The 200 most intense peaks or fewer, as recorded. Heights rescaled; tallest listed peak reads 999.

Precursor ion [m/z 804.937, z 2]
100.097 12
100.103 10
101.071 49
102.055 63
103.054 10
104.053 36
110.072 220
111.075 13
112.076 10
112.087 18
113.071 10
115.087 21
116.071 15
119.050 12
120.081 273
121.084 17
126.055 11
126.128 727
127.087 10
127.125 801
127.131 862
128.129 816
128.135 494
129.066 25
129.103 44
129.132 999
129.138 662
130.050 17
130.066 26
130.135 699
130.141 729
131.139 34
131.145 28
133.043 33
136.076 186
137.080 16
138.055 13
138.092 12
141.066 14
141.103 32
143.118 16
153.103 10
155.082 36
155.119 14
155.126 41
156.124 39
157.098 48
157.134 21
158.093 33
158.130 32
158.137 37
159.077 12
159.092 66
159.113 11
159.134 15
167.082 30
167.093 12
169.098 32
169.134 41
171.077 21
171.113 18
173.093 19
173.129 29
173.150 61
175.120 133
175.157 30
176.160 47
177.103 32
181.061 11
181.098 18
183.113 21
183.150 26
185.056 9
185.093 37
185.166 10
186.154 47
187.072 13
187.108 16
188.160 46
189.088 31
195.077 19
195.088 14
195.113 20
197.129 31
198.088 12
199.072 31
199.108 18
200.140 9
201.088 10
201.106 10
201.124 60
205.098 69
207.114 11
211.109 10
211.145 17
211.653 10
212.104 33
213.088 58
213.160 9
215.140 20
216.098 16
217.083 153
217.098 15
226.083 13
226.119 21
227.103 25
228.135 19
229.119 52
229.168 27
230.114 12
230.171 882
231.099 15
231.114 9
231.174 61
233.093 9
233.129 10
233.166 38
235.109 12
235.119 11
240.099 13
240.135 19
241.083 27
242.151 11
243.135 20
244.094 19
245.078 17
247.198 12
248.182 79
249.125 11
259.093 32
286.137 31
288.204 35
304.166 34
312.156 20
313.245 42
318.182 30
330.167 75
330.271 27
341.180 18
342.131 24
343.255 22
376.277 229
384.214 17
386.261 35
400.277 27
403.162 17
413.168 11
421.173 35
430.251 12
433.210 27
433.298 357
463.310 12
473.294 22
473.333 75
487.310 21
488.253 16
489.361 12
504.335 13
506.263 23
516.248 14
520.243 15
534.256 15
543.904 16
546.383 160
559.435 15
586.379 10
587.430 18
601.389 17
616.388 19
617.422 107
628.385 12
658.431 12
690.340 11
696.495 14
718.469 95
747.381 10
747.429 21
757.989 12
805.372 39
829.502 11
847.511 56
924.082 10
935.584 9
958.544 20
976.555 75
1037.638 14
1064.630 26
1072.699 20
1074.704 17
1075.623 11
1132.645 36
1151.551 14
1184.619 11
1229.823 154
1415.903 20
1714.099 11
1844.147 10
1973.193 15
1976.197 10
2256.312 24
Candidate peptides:
1) TDIFGVEETAIGK(+229.16) | very strong, 99%
Calculated monoisotopic mass: 1607.8609 Da
Matched intensity: 70%
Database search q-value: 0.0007
Identified fragments: 129.132 [reporter], 230.171 [tag ion], 127.131 [reporter], 128.129 [reporter], 127.125 [reporter], 130.141 [reporter], 126.128 [reporter], 130.135 [reporter], 129.138 [reporter], 128.135 [reporter], 433.298 [y2], 120.081 [imm(F)], 376.277 [y1], 546.383 [y3], 217.083 [b2], 617.422 [y4], 718.469 [y5], 976.555 [y7], 330.167 [b3], 102.055 [imm(E)], 231.174 [tag ion iso1], 847.511 [y6], 1132.645 [y9], 131.139 [reporter], 304.166 [internal FGV], 189.088 [a2], 199.072 [b2-H2O], 318.182 [internal IFG], 131.145 [reporter], 433.210 [internal DIFG], 506.263 [a5], 958.544 [y7-H2O], 312.156 [b3-H2O], 121.084 [imm(F) iso1], 534.256 [b5], 516.248 [b5-H2O], 829.502 [y6-H2O], 242.151 [internal AIG], 1075.623 [y8]

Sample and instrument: Organism of origin: Homo sapiens. Recorded for this sample: strain: iPSC line with NKX2-1 GFP and SFTPC tdTomato reporters; material: iPSC-derived alveolar epithelial type 2 cells; genotype: doxycycline-inducible KRAS G12D in AAVS1; extract: whole proteome; tmt mix: doxycycline vs vehicle. The enzyme used for digestion was trypsin. The spectra were recorded on Q Exactive HF-X. The software merged each recognised isotope cluster into one peak at charge 1.